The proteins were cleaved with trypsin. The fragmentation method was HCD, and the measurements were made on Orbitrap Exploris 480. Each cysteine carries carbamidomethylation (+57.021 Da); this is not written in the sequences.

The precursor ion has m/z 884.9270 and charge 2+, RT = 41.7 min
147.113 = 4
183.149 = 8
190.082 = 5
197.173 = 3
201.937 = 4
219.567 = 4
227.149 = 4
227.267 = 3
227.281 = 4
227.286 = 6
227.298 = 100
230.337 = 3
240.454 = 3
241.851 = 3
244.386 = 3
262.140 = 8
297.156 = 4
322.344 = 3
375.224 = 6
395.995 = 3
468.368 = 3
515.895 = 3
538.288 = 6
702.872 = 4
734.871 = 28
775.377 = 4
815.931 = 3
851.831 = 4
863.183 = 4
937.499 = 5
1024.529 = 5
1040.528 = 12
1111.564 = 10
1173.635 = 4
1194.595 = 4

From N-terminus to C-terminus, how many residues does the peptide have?
Peptide length = 16 residues.

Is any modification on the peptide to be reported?
Yes, namely oxidation on M6.

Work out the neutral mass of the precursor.
It is 1767.839 Da, since (m/z − 1.00728) × 2 gives that value.

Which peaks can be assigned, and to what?
y1 at 147.113; y2 at 262.140; y3 at 375.224; y4 at 538.288; y13-64^2+ at 702.872; y13^2+ at 734.871; y8 at 937.499; y9 at 1024.529; y10 at 1111.564; y11-64 at 1194.595

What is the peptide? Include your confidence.
DGQPIM[Oxidation]SSSQALYIDK (firm)

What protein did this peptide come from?
Hemicentin-1 (HMCN1, Q96RW7), residues 1584 to 1599.